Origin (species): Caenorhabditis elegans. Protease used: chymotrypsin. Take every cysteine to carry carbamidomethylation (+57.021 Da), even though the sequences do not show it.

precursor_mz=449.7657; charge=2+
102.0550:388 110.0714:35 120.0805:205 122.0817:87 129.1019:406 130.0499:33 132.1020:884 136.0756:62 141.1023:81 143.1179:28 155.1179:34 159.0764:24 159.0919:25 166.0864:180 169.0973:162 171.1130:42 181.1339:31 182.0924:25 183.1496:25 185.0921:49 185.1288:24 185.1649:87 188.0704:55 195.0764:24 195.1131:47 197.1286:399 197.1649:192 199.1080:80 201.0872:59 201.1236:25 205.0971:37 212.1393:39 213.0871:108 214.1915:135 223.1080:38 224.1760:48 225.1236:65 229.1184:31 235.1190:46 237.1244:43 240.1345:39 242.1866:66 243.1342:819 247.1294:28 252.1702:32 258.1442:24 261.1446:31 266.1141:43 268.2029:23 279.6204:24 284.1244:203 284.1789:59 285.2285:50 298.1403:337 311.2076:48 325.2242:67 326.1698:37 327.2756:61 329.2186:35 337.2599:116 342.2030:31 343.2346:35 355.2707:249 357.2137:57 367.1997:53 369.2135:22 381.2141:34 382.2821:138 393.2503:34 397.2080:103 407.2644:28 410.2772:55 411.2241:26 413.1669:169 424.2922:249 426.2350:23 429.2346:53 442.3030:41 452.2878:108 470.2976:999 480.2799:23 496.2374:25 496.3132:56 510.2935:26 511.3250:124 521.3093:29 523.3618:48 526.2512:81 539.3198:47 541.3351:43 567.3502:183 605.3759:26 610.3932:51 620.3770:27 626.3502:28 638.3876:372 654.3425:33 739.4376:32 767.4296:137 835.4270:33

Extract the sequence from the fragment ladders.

The precursor sits at m/z 449.7657 with charge 2+, so the neutral mass is 897.517 Da.

The y ladder begins at 19.018 (water plus a proton) and is read from the C-terminus:
y1 132.1020: +113.0842 = L/I
y2 261.1446: +129.0426 = E
y4 429.2346: +168.0900 = a gap that could be A + P
What remains between the final y ion and the whole peptide (MH+)? 469.29 = a gap that this step does not resolve

b series (read from the N-terminus; start 1.007, a proton):
b2 242.1866: +241.1793 = a gap that could be K + L/I
b3 355.2707: +113.0841 = L/I
b4 470.2976: +115.0269 = D
b5 567.3502: +97.0526 = P
b6 638.3876: +71.0374 = A
b7 767.4296: +129.0420 = E
Step from the final b ion to the whole peptide (MH+ - H2O): 113.08 = L/I

Together the steps give <gap 241.1793>LDPAEL, with each open stretch written as its mass. L = Leu or Ile.

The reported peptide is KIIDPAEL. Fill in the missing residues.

KI weighs 241.179, for the gap of 241.1793.
The peptide's calculated mass is 897.517 Da.

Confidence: confident, 99%
Annotation: 132.1020 -> y1 +L; 261.1446 -> y2 +E; 429.2346 -> y4 +PA; 242.1866 -> b2 +KI; 355.2707 -> b3 +I; 470.2976 -> b4 +D; 567.3502 -> b5 +P; 284.1789 -> b5(2+); 638.3876 -> b6 +A; 767.4296 -> b7 +E; 243.1342 -> y2-H2O; 411.2241 -> y4-H2O; 526.2512 -> y5-H2O; 224.1760 -> b2-H2O; 337.2599 -> b3-H2O; 452.2878 -> b4-H2O; 620.3770 -> b6-H2O; 214.1915 -> a2; 327.2756 -> a3; 442.3030 -> a4; 610.3932 -> a6; 739.4376 -> a7; 141.1023 -> int. PA-CO; 169.0973 -> int. PA; 185.0921 -> int. DP-CO; 201.0872 -> int. AE; 201.1236 -> int. ID-CO; 213.0871 -> int. DP; 229.1184 -> int. ID; 284.1244 -> int. DPA; 298.1403 -> int. PAE; 326.1698 -> int. IDP; 342.2030 -> int. IID; 397.2080 -> int. IDPA; 413.1669 -> int. DPAE; 102.0550 -> imm E